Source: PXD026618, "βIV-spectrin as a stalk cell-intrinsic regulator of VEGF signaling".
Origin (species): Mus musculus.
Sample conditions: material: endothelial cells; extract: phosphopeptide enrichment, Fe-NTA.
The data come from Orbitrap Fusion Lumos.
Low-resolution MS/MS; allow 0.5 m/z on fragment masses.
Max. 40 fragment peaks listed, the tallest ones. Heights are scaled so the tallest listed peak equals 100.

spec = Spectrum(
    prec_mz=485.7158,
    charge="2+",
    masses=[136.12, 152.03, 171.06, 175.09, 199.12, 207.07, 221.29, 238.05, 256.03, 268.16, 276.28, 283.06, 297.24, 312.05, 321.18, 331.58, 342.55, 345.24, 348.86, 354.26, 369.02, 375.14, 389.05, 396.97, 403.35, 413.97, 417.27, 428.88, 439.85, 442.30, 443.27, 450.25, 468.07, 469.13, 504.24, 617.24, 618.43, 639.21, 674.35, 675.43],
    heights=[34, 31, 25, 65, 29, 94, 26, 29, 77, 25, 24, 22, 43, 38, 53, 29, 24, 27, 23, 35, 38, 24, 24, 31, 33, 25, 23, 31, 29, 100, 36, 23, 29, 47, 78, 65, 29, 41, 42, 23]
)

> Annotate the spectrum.
175.09: y1 +R; 417.27: y3 +LE; 504.24: y4 +S; 617.24: y5 +L; 674.35: y6 +G; 297.24: b2 +S(ph)E; 354.26: b3 +G; 199.12: b2-H3PO4; 256.03: b3-H3PO4; 369.02: b4-H3PO4; 618.43: y5 13C; 675.43: y6 13C

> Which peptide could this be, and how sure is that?
S(ph)EGLSLER
Probability: 99%

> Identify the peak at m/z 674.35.
Assignment for m/z 674.35: y6, i.e. the last 6 residues (GLSLER), charge 1+.

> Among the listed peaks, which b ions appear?
b2 and b3.

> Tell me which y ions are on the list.
y1, y3, y4, y5 and y6.

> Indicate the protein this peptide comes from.
Hepatoma-derived growth factor-related protein 2 (Hdgfl2, Q3UMU9), residues 450 to 457.